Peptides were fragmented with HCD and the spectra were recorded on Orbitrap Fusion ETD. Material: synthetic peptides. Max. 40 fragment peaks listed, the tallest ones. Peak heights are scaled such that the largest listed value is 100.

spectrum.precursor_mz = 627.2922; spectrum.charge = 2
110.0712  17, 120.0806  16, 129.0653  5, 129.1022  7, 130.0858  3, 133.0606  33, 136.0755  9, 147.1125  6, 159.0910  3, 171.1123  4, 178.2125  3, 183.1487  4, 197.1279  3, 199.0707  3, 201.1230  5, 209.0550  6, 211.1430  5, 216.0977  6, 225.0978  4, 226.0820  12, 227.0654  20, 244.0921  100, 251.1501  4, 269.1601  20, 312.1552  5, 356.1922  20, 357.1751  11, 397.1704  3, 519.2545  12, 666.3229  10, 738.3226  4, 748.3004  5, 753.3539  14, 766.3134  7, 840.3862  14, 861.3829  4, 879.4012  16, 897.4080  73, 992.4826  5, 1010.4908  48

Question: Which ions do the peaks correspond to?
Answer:
269.1601	y2+
356.1922	y3+
519.2545	y4+
666.3229	y5+
753.3539	y6+
840.3862	y7+
897.4080	y8+
1010.4908	y9+
244.0921	b2+
357.1751	b3+
251.1501	y2-H2O+
879.4012	y8-H2O+
992.4826	y9-H2O+
226.0820	b2-H2O+
227.0654	b2-NH3+
397.1704	b4-NH3+
216.0977	a2+
171.1123	LG internal
225.0978	SH internal
110.0712	immonium H
120.0806	immonium F
136.0755	immonium Y

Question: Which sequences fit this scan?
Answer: DQLGSSFYSHL
Certainty: 99%